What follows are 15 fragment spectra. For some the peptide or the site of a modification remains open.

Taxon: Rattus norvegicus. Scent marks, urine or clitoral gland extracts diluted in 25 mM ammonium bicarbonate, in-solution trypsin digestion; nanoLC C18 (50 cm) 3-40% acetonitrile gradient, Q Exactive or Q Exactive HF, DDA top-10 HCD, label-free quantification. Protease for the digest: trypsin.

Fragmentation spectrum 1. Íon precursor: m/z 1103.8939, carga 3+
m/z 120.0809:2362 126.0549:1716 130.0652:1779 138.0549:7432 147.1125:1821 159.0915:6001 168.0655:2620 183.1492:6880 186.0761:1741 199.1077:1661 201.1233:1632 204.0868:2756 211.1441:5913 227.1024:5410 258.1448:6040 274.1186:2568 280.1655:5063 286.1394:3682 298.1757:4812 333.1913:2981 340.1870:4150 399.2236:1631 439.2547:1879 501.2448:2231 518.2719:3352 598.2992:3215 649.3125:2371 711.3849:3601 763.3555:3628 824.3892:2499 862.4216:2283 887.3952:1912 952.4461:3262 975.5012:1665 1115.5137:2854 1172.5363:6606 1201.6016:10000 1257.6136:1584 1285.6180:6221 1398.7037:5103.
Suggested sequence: [Carbamidomethyl]-DILSSHNQYGILPLSWNIPELVNMGQWK, probability 55% / D[Carbamidomethyl]ILSSHNQYGILPLSWNIPELVNMGQWK, probability 15%
Observed mass: 3308.660 Da
What each peak is (top candidate): 147.1125 -> y1 +K, 333.1913 -> y2 +W, 518.2719 -> y4 +GQ, 649.3125 -> y5 +M, 763.3555 -> y6 +N, 862.4216 -> y7 +V, 975.5012 -> y8 +L, 1201.6016 -> y10 +PE, 286.1394 -> b2 +[Carbamidomethyl]-DI, 399.2236 -> b3 +L, 824.3892 -> b7, 952.4461 -> b8 +Q, 1115.5137 -> b9 +Y, 1172.5363 -> b10 +G, 1285.6180 -> b11 +I, 1398.7037 -> b12 +L, 501.2448 -> y4-NH3, 258.1448 -> a2, 1257.6136 -> a11, 183.1492 -> internal LP-CO, 199.1077 -> internal PE-CO, 201.1233 -> internal LS, 211.1441 -> internal LP, 227.1024 -> internal PE, 274.1186 -> internal SW, 280.1655 -> internal PLS-H2O, 298.1757 -> internal PLS, 340.1870 -> internal IPE, 439.2547 -> internal PELV, 598.2992 -> internal PLSWN, 711.3849 -> internal PLSWNI, 159.0915 -> imm. W

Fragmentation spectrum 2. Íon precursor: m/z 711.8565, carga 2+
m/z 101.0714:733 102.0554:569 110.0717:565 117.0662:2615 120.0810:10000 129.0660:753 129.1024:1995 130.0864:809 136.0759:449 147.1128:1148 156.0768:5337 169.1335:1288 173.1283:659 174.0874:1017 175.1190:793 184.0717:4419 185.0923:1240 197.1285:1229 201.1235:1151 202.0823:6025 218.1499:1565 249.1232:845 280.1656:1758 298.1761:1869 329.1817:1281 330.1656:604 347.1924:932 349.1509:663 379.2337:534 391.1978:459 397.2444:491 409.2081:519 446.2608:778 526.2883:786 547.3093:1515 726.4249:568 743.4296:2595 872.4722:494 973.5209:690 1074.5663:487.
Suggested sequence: [Carbamidomethyl]-SGFTTEPVTVEAK, probability 75%
Observed mass: 1421.698 Da
What each peak is: 147.1128 -> y1 +K, 218.1499 -> y2 +A, 347.1924 -> y3 +E, 446.2608 -> y4 +V, 547.3093 -> y5 +T, 743.4296 -> y7 +PV, 872.4722 -> y8 +E, 973.5209 -> y9 +T, 1074.5663 -> y10 +T, 202.0823 -> b2 +[Carbamidomethyl]-SG, 349.1509 -> b3 +F, 129.1024 -> y1-H2O, 130.0864 -> y1-NH3, 201.1235 -> y2-NH3, 329.1817 -> y3-H2O, 330.1656 -> y3-NH3, 184.0717 -> b2-H2O, 117.0662 -> a1, 174.0874 -> a2, 169.1335 -> internal PV-CO, 197.1285 -> internal PV, 249.1232 -> internal FT, 280.1656 -> internal PVT-H2O, 298.1761 -> internal PVT, 397.2444 -> internal PVTV, 526.2883 -> internal PVTVE, 102.0554 -> imm. E, 120.0810 -> imm. F

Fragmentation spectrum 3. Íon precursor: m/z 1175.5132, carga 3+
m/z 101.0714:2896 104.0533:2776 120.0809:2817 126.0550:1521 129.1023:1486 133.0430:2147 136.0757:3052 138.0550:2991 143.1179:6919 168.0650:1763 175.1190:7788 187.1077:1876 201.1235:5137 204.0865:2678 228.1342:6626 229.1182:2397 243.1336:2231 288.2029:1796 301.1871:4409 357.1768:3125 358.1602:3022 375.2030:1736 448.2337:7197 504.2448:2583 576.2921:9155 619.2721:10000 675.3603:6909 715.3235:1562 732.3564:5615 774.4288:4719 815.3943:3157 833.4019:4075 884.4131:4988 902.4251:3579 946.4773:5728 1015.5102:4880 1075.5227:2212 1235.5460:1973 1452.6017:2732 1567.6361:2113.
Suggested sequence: [Carbamidomethyl]-IGFEDLTSLLEDVSSMYDGC[Carbamidomethyl]C[Carbamidomethyl]EGDVVQC[Carbamidomethyl]IR, probability 75%
Observed mass: 3523.518 Da
What each peak is: 175.1190 -> y1 +R, 288.2029 -> y2 +I, 448.2337 -> y3 +C[Carbamidomethyl], 576.2921 -> y4 +Q, 675.3603 -> y5 +V, 774.4288 -> y6 +V, 946.4773 -> y8 +GD, 1075.5227 -> y9 +E, 1235.5460 -> y10 +C[Carbamidomethyl], 1452.6017 -> y12 +GC[Carbamidomethyl], 1567.6361 -> y13 +D, 228.1342 -> b2 +[Carbamidomethyl]-IG, 375.2030 -> b3 +F, 504.2448 -> b4 +E, 619.2721 -> b5 +D, 732.3564 -> b6 +L, 833.4019 -> b7 +T, 815.3943 -> b7-H2O, 902.4251 -> b8-H2O, 1015.5102 -> b9-H2O, 143.1179 -> a1, 187.1077 -> internal VS, 201.1235 -> internal SL, 229.1182 -> internal DL, 243.1336 -> internal LE, 358.1602 -> internal EDL, 101.0714 -> imm. Q, 104.0533 -> imm. M, 120.0809 -> imm. F, 133.0430 -> imm. C(cam), 136.0757 -> imm. Y

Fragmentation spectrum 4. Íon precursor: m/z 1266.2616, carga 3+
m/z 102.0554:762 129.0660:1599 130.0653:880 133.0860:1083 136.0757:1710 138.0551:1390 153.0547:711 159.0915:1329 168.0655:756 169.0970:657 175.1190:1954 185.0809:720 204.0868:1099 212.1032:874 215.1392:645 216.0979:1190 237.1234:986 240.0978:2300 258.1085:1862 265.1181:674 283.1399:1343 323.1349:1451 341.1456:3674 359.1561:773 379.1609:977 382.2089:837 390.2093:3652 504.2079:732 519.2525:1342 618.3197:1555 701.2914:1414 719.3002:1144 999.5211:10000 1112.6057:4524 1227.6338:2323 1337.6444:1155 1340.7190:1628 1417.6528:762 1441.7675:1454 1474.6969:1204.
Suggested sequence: EQTYNTLLC[Carbamidomethyl]PQDAELQENWTLDLPANVVEGSAR and a sodium ion in place of a proton (+21.982 Da), position not fixed by the fragments, probability 40%
Observed mass: 3795.763 Da
What each peak is: 175.1190 -> y1 +R, 390.2093 -> y4 +GSA, 519.2525 -> y5 +E, 618.3197 -> y6 +V, 999.5211 -> y10, 1112.6057 -> y11 +L, 1227.6338 -> y12 +D, 1340.7190 -> y13 +L, 1441.7675 -> y14 +T, 1337.6444 -> y24 2+, 1417.6528 -> y25 2+ +C[Carbamidomethyl], 258.1085 -> b2 +EQ, 359.1561 -> b3 +T, 240.0978 -> b2-H2O, 341.1456 -> b3-H2O, 504.2079 -> b4-H2O, 719.3002 -> b6-H2O, 102.0554 -> a1, 169.0970 -> internal PA, 215.1392 -> internal TL, 216.0979 -> internal NT, 237.1234 -> internal TY-CO, 265.1181 -> internal TY, 283.1399 -> internal PAN, 379.1609 -> internal TYN, 382.2089 -> internal PANV, 136.0757 -> imm. Y, 159.0915 -> imm. W

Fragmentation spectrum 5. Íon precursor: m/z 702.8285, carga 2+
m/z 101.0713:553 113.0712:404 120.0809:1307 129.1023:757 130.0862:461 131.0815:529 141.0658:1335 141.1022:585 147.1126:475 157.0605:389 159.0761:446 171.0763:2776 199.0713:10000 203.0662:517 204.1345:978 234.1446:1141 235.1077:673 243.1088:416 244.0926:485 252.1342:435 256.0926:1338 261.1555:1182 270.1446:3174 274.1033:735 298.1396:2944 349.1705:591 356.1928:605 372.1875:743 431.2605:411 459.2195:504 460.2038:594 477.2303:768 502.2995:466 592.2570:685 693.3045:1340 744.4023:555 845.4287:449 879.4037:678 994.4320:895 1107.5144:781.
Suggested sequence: [Delta:H(2)C(2)]-DGVLDSVTDQDSK, probability 90%
Bonds covered: 10 of 12
Observed mass: 1403.642 Da
What each peak is: 147.1126 -> y1 +K, 234.1446 -> y2 +S, 349.1705 -> y3 +D, 477.2303 -> y4 +Q, 592.2570 -> y5 +D, 693.3045 -> y6 +T, 879.4037 -> y8 +SV, 994.4320 -> y9 +D, 1107.5144 -> y10 +L, 199.0713 -> b2 +[Delta:H(2)C(2)]-DG, 298.1396 -> b3 +V, 129.1023 -> y1-H2O, 130.0862 -> y1-NH3, 459.2195 -> y4-H2O, 460.2038 -> y4-NH3, 171.0763 -> a2, 270.1446 -> a3, 203.0662 -> internal DS, 244.0926 -> internal DQ, 101.0713 -> imm. Q

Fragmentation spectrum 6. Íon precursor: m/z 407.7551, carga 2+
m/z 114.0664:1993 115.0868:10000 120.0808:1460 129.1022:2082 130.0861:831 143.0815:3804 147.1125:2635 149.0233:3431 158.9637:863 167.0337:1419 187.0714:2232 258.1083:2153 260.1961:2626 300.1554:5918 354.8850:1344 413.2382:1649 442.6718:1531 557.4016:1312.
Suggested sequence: EQLLALK, probability 60%
Observed mass: 813.496 Da
What each peak is: 147.1125 -> y1 +K, 260.1961 -> y2 +L, 557.4016 -> y5 +LLA, 258.1083 -> b2 +EQ, 129.1022 -> y1-H2O, 130.0861 -> y1-NH3

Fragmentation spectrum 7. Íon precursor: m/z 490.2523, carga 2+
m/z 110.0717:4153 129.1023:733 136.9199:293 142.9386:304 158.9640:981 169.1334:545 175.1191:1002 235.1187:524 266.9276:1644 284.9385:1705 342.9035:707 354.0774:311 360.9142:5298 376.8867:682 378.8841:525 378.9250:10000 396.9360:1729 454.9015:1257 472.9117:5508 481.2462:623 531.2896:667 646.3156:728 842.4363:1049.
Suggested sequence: HPVDQ[Deamidated]VQR, probability 50% / HPVDQVQ[Deamidated]R, probability 40%
Organism: Rattus norvegicus
Observed mass: 978.490 Da
What each peak is (top candidate): 175.1191 -> y1 +R, 531.2896 -> y4 +Q[Deamidated]VQ, 646.3156 -> y5 +D, 842.4363 -> y7 +PV, 235.1187 -> b2 +HP, 481.2462 -> precursor-H2O 2+, 110.0717 -> imm. H

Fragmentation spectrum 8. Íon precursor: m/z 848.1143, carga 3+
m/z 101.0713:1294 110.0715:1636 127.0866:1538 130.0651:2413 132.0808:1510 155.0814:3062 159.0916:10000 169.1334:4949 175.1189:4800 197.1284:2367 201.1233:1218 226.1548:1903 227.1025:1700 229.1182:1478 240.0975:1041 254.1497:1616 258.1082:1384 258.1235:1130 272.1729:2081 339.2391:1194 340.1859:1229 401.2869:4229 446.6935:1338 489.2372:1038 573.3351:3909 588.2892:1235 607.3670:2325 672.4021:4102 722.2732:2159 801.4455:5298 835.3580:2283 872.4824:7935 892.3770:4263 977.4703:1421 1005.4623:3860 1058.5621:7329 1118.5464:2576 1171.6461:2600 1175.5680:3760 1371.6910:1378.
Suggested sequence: GPDEEH[Carbamidomethyl]LGILGPVIWAEVGDIIR, probability 40% / GPDEE[Carbamidomethyl]HLGILGPVIWAEVGDIIR, probability 10% / GPDE[Carbamidomethyl]EHLGILGPVIWAEVGDIIR, probability 10% / GPD[Carbamidomethyl]EEHLGILGPVIWAEVGDIIR, probability 10%
Observed mass: 2541.321 Da
What each peak is (top candidate): 175.1189 -> y1 +R, 401.2869 -> y3 +II, 573.3351 -> y5 +GD, 672.4021 -> y6 +V, 801.4455 -> y7 +E, 872.4824 -> y8 +A, 1058.5621 -> y9 +W, 1171.6461 -> y10 +I, 155.0814 -> b2 +GP, 722.2732 -> b6, 835.3580 -> b7 +L, 892.3770 -> b8 +G, 446.6935 -> b8 2+, 1005.4623 -> b9 +I, 1118.5464 -> b10 +L, 1175.5680 -> b11 +G, 588.2892 -> b11 2+, 1371.6910 -> b13 +PV, 127.0866 -> a2, 977.4703 -> a9, 169.1334 -> internal PV-CO, 197.1284 -> internal PV, 201.1233 -> internal EV-CO, 229.1182 -> internal EV, 254.1497 -> internal GPV, 258.1235 -> internal WA, 110.0715 -> imm. H, 159.0916 -> imm. W

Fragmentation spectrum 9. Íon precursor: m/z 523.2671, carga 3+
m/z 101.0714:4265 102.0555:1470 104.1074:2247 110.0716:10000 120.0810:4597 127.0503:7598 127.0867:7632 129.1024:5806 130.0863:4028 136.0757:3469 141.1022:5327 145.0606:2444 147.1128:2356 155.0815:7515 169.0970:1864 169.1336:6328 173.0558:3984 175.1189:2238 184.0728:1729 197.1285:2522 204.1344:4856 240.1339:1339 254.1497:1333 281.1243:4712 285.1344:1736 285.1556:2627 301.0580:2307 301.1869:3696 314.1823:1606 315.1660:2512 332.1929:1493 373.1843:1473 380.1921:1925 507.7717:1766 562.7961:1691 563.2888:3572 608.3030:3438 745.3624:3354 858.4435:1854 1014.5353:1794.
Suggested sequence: none found
Observed mass: 1566.779 Da

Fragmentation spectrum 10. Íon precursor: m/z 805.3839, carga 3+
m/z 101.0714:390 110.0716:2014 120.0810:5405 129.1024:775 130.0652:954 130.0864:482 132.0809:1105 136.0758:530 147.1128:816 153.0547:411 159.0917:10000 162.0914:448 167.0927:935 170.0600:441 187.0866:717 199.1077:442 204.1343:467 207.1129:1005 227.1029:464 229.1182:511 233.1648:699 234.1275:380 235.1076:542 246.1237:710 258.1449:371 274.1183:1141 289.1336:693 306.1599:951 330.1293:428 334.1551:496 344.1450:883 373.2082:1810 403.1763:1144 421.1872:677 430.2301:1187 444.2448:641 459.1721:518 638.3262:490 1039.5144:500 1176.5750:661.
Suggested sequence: FSWFIDDVEVHTAQTH[Carbamidomethyl]APEK, probability 35%
Observed mass: 2413.130 Da
What each peak is: 147.1128 -> y1 +K, 373.2082 -> y3 +PE, 444.2448 -> y4 +A, 638.3262 -> y5 +H[Carbamidomethyl], 1039.5144 -> y9, 1176.5750 -> y10 +H, 235.1076 -> b2 +FS, 421.1872 -> b3 +W, 129.1024 -> y1-H2O, 130.0864 -> y1-NH3, 258.1449 -> y2-H2O, 403.1763 -> b3-H2O, 207.1129 -> a2, 199.1077 -> internal PE-CO, 227.1029 -> internal PE, 229.1182 -> internal ID, 246.1237 -> internal SW-CO, 274.1183 -> internal SW, 306.1599 -> internal WF-CO, 330.1293 -> internal DDV, 334.1551 -> internal WF, 344.1450 -> internal IDD, 459.1721 -> internal DDVE, 101.0714 -> imm. Q, 110.0716 -> imm. H, 120.0810 -> imm. F, 159.0917 -> imm. W

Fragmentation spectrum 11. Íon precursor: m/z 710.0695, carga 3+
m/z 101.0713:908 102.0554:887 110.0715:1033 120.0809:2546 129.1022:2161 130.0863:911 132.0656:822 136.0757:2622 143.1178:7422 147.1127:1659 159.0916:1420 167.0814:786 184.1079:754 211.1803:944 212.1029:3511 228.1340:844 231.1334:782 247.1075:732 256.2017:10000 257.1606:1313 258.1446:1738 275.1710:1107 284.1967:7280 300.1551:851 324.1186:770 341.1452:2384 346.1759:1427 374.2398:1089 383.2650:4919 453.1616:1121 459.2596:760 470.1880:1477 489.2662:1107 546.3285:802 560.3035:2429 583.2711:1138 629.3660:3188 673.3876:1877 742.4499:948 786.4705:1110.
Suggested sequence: [Carbamidomethyl]-LIVYTILPNEELIADVQK, probability 75%
Observed mass: 2127.187 Da
What each peak is: 147.1127 -> y1 +K, 275.1710 -> y2 +Q, 374.2398 -> y3 +V, 489.2662 -> y4 +D, 560.3035 -> y5 +A, 673.3876 -> y6 +I, 786.4705 -> y7 +L, 284.1967 -> b2 +[Carbamidomethyl]-LI, 383.2650 -> b3 +V, 546.3285 -> b4 +Y, 129.1022 -> y1-H2O, 130.0863 -> y1-NH3, 257.1606 -> y2-H2O, 258.1446 -> y2-NH3, 629.3660 -> b5-H2O, 742.4499 -> b6-H2O, 143.1178 -> a1, 256.2017 -> a2, 184.1079 -> internal PN-CO, 212.1029 -> internal PN, 228.1340 -> internal VQ, 300.1551 -> internal IAD, 341.1452 -> internal PNE, 470.1880 -> internal PNEE, 583.2711 -> internal PNEEL, 101.0713 -> imm. Q, 102.0554 -> imm. E, 136.0757 -> imm. Y

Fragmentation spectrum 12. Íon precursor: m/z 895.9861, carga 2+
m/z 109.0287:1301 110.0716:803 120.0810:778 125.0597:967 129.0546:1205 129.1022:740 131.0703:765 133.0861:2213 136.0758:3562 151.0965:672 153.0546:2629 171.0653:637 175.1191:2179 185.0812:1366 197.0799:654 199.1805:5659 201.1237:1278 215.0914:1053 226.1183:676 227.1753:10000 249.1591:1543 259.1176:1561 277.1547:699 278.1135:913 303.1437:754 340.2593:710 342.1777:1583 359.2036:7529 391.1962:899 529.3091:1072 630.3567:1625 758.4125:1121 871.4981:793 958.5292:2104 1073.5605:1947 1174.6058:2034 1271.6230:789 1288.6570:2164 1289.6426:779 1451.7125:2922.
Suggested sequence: LLIYNTN[Deamidated]SLQTGIPSR, probability 99%
Bonds covered: 12 of 15
Organism: Rattus norvegicus
Observed mass: 1789.958 Da
What each peak is: 175.1191 -> y1 +R, 359.2036 -> y3 +PS, 529.3091 -> y5 +GI, 630.3567 -> y6 +T, 758.4125 -> y7 +Q, 871.4981 -> y8 +L, 958.5292 -> y9 +S, 1073.5605 -> y10 +N[Deamidated], 1174.6058 -> y11 +T, 1288.6570 -> y12 +N, 1451.7125 -> y13 +Y, 227.1753 -> b2 +LL, 340.2593 -> b3 +I, 342.1777 -> y3-NH3, 1271.6230 -> y12-NH3, 199.1805 -> a2, 201.1237 -> internal SL, 249.1591 -> internal IY-CO, 277.1547 -> internal IY, 278.1135 -> internal YN, 391.1962 -> internal IYN, 136.0758 -> imm. Y

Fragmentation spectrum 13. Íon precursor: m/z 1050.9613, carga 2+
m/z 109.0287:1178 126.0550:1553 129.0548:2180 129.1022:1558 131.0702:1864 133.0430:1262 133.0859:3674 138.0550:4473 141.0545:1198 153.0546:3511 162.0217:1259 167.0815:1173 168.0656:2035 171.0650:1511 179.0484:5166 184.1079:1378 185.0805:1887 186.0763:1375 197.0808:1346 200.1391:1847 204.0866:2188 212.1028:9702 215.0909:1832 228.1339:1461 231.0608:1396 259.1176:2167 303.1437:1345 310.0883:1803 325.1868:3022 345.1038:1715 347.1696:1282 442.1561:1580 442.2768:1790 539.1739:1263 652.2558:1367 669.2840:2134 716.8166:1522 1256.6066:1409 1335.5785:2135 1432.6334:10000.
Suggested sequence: DDNPNLPPFQRPEAEAMC[Carbamidomethyl], probability 90%
Bonds covered: 7 of 17
Organism: Rattus norvegicus
Observed mass: 2099.908 Da
Termini: one end was not made by the enzyme
What each peak is: 179.0484 -> y1 +C[Carbamidomethyl], 310.0883 -> y2 +M, 1335.5785 -> y11, 1432.6334 -> y12 +P, 716.8166 -> y12 2+, 231.0608 -> b2 +DD, 345.1038 -> b3 +N, 442.1561 -> b4 +P, 669.2840 -> b6 +NL, 539.1739 -> b5-NH3, 652.2558 -> b6-NH3, 325.1868 -> internal PNL, 133.0430 -> imm. C(cam)

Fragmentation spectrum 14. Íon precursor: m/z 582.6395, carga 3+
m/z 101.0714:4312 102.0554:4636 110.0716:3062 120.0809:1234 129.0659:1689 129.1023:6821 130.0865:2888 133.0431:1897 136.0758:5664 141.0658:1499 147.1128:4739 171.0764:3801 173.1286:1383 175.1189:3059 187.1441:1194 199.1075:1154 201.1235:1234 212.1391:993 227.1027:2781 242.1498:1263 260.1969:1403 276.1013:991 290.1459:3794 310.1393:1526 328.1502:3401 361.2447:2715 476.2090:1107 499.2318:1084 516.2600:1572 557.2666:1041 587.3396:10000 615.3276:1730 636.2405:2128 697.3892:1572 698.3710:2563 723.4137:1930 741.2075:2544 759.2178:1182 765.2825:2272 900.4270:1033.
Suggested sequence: KMQQVESSLQPETLK, probability 90%
Bonds covered: 6 of 14
Observed mass: 1744.897 Da
Termini: one end was not made by the enzyme
What each peak is: 147.1128 -> y1 +K, 260.1969 -> y2 +L, 361.2447 -> y3 +T, 587.3396 -> y5 +PE, 516.2600 -> b4, 615.3276 -> b5 +V, 129.1023 -> y1-H2O, 130.0865 -> y1-NH3, 697.3892 -> y6-H2O, 698.3710 -> y6-NH3, 499.2318 -> b4-NH3, 900.4270 -> b8-H2O, 310.1393 -> internal PET-H2O, 328.1502 -> internal PET, 101.0714 -> imm. Q, 102.0554 -> imm. E

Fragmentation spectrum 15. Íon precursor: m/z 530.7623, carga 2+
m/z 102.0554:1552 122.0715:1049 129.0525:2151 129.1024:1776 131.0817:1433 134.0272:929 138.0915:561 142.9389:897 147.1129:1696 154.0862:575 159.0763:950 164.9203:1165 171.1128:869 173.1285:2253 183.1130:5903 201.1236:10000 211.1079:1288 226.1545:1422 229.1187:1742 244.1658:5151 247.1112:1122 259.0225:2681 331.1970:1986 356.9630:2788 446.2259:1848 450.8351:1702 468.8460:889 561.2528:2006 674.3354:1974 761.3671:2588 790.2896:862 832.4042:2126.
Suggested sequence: EVASLDN[Deamidated]SPK, probability 99%
Bonds covered: 8 of 9
Organism: Rattus norvegicus
Observed mass: 1059.510 Da
What each peak is: 147.1129 -> y1 +K, 244.1658 -> y2 +P, 331.1970 -> y3 +S, 446.2259 -> y4 +N[Deamidated], 561.2528 -> y5 +D, 674.3354 -> y6 +L, 761.3671 -> y7 +S, 832.4042 -> y8 +A, 229.1187 -> b2 +EV, 129.1024 -> y1-H2O, 226.1545 -> y2-H2O, 211.1079 -> b2-H2O, 102.0554 -> a1, 201.1236 -> a2, 131.0817 -> internal AS-CO, 159.0763 -> internal AS, 171.1128 -> internal VA